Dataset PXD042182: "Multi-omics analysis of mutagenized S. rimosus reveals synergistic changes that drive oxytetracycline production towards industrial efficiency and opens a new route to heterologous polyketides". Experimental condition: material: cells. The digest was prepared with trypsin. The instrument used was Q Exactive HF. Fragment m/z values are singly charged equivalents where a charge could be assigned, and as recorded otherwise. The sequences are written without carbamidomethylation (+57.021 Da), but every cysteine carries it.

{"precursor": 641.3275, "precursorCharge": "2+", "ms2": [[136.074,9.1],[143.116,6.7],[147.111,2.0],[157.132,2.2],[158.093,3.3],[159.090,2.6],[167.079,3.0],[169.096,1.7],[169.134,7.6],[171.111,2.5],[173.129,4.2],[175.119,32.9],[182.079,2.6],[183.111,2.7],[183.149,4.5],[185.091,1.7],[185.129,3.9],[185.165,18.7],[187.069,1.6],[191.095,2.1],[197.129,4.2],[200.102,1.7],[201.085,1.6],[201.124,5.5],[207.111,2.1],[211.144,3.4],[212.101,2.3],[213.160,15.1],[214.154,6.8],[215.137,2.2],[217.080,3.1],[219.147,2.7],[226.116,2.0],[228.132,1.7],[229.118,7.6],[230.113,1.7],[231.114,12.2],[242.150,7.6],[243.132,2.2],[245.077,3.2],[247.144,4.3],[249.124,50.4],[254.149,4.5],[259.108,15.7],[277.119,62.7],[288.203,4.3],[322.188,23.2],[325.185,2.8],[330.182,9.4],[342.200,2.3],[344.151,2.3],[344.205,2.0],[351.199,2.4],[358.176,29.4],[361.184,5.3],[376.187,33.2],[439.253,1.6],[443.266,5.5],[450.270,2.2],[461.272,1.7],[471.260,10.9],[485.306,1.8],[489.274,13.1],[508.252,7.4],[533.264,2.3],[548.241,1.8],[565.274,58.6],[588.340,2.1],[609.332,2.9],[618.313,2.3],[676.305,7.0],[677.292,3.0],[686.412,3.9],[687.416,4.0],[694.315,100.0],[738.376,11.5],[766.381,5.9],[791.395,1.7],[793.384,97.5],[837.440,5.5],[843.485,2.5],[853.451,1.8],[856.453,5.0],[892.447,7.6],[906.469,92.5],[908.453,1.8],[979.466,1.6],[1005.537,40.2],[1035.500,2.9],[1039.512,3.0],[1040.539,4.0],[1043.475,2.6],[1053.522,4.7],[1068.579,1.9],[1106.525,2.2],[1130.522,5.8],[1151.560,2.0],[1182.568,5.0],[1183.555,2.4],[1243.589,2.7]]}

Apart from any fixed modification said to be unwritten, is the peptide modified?
Modifications to report: none.

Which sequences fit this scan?
EFVLVEGFADR
Reliability: confident

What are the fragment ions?
694.315 y6
793.384 y7
906.469 y8
277.119 b2
565.274 y5
249.124 a2
1005.537 y9
376.187 b3
175.119 y1
358.176 b3-H2O
185.165 int(VL-CO)
259.108 b2-H2O
213.160 int(VL)
489.274 b4
471.260 b4-H2O
229.118 int(VE)
508.252 y4
676.305 y6-H2O
201.124 int(VE-CO)
361.184 y3
247.144 int(FV)
158.093 y1-NH3
677.292 y6-NH3
342.200 int(LVE)
588.340 b5
548.241 y5-NH3

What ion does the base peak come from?
m/z 694.315 is identified as y6, representing the last 6 residues (EGFADR), charge 1+.